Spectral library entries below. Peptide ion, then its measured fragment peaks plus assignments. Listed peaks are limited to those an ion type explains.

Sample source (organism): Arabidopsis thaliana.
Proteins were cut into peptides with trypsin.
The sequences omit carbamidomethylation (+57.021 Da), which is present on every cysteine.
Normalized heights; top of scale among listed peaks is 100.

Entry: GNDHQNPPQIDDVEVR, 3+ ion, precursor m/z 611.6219
175.120:34% <y1>
226.120:16% <int(PQ)>
274.190:28% <y2>
382.160:26% <b7^2>
403.232:17% <y3>
430.685:22% <b8^2>
494.721:33% <b9^2>
502.298:29% <y4>
535.778:25% <y9^2>
584.306:76% <y10^2>
617.332:44% <y5>
649.239:34% <b6-NH3>
666.263:100% <b6>
732.357:87% <y6>
765.365:20% <y13-NH3^2>
845.440:91% <y7>
956.472:35% <y8-NH3>
973.495:34% <y8>
988.425:20% <b9>
1070.552:41% <y9>
Assignment confidence: high